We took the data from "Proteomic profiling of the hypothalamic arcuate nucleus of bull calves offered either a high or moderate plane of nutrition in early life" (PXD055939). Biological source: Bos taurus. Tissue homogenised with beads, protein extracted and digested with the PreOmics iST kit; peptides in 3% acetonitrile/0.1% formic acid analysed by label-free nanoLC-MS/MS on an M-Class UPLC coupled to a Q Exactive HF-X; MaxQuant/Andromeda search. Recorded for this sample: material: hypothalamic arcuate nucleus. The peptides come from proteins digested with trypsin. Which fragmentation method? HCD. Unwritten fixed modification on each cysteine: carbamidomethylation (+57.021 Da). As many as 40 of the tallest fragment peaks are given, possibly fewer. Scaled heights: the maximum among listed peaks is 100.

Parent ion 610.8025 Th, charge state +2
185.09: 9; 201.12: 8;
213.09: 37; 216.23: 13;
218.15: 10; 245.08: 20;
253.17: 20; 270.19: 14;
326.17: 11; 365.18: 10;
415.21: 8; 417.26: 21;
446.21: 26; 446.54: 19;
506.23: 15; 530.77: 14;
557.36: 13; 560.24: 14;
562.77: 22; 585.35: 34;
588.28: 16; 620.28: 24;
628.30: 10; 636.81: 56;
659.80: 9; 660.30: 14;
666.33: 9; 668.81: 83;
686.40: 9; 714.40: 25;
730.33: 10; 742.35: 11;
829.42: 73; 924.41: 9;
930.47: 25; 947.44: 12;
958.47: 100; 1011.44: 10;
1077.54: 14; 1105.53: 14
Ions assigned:
b2	270.19
b3	417.26
b5	585.35
b6	714.40
b7	829.42
b7(2+)	415.21
b8	958.47
b9	1105.53
b2-17	253.17
a5	557.36
a6	686.40
a8	930.47
a9	1077.54
Sequence: LRFPAEDEFP
Posterior probability: 99%
Competing matches: none
Modifications: none
Error: +2.5 ppm
Explained intensity: 42%
Bonds covered: 7 of 9
Protein's organism: Bos taurus